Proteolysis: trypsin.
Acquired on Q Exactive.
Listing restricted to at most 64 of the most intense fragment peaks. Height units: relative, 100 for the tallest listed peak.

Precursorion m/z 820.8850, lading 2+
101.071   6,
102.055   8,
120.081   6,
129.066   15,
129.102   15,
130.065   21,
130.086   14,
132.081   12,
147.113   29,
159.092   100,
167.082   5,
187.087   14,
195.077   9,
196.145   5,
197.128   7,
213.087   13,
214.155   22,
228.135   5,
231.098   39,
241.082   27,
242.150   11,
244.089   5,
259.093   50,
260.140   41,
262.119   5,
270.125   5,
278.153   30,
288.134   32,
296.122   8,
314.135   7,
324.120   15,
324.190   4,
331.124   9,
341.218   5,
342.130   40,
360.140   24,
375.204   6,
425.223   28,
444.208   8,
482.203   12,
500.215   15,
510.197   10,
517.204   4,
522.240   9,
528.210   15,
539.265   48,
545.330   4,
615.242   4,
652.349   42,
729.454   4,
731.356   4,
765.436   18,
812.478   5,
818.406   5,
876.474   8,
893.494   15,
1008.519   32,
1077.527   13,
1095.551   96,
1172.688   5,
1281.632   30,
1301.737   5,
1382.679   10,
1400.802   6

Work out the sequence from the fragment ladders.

Charge 2+ and m/z 820.8850 put the neutral mass of the precursor at 1639.755 Da.

Stepping through the y ions from the C-terminus, beginning from water plus a proton (19.018):
y1 147.113: +128.095 = K
y2 278.153: +131.040 = M
y3 425.223: +147.070 = F
y4 539.265: +114.042 = N
y5 652.349: +113.084 = L/I
y6 765.436: +113.087 = L/I
y7 893.494: +128.058 = Q
y8 1008.519: +115.025 = D
y9 1095.551: +87.032 = S
y10 1281.632: +186.081 = W
y11 1382.679: +101.047 = T
Final y -> MH+: 258.08 = perhaps E + E

The b series is read from the N-terminus and starts from a proton (1.007):
b2 259.093: +258.086 = perhaps E + E
b3 360.140: +101.047 = T

The steps fix [gap 258.086]TWSDQLLNFMK, where a mass stands for residues that they leave open. Any L could be I.

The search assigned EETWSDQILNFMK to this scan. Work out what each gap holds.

258.086 Da is EE, whose residues add up to 258.085.
The whole peptide comes to 1639.755 Da, against 1639.755 measured.

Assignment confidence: confident, 99%
Fragment annotation: 101.071 = imm Q | 102.055 = a(1)+ | 120.081 = imm F | 129.102 = y(1)-H2O+ | 130.086 = y(1)-NH3+ | 147.113 = y(1)+ | 159.092 = imm W | 214.155 = internal QI-CO | 228.135 = internal LN | 231.098 = a(2)+ | 241.082 = b(2)-H2O+ | 242.150 = internal QI | 259.093 = b(2)+ | 260.140 = internal TW-CO | 262.119 = internal NF | 270.125 = internal TW-H2O | 278.153 = y(2)+ | 288.134 = internal TW | 331.124 = internal SDQ | 341.218 = internal ILN | 342.130 = b(3)-H2O+ | 360.140 = b(3)+ | 375.204 = internal LNF | 425.223 = y(3)+ | 444.208 = internal SDQI | 517.204 = internal WSDQ | 522.240 = y(4)-NH3+ | 528.210 = b(4)-H2O+ | 539.265 = y(4)+ | 615.242 = b(5)-H2O+ | 652.349 = y(5)+ | 765.436 = y(6)+ | 876.474 = y(7)-NH3+ | 893.494 = y(7)+ | 1008.519 = y(8)+ | 1095.551 = y(9)+ | 1281.632 = y(10)+ | 1382.679 = y(11)+